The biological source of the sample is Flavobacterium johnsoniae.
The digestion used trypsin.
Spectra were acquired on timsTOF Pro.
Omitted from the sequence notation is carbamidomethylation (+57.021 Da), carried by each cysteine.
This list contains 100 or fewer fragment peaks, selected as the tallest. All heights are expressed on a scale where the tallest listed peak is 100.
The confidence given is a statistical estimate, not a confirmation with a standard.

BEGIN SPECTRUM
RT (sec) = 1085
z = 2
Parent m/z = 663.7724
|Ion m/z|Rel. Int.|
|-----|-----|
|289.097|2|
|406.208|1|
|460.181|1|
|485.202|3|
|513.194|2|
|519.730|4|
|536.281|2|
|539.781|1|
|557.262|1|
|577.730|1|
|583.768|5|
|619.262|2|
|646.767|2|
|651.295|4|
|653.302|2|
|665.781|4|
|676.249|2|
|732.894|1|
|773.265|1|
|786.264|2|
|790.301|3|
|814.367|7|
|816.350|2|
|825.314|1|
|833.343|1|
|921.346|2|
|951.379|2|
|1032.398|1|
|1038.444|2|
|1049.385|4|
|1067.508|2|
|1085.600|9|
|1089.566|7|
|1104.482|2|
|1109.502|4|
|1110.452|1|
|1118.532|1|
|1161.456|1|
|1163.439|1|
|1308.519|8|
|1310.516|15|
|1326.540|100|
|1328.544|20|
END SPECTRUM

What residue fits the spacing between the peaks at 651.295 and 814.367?
Between the peaks lies a gap of 163.072, matching tyrosine (Y), for which the residue mass is 163.063.

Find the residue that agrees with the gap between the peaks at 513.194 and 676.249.
The interval measures 163.055 and matches tyrosine (Y), residue mass 163.063.

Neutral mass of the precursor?
With 1.00728 as the proton mass, (m/z − 1.00728) × 2 = 1325.530 Da.

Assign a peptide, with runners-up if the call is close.
CGASHYNMQMK, 99%

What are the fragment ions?
1326.54 is precursor; 814.37 is y6; 583.77 is y10++; 1049.39 is b9; 651.30 is y5; 519.73 is y8++; 1109.50 is y9; 790.30 is b7; 289.10 is b3; 513.19 is b5; 921.35 is b8; 676.25 is b6; 1038.44 is y8; 773.27 is b7-NH3; 406.21 is y3

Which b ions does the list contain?
b3, b5, b6, b7, b8 and b9.

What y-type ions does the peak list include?
y3, y5, y6, y8, y9 and y10.

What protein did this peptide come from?
cytochrome-c oxidase (BKM63_09200, A0A1J7BWH4), residues 319 to 329; it is shared, with other genes numbering 1.

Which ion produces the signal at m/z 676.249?
For m/z 676.249, the assignment is b6: the first 6 residues (CGASHY), charge 1+.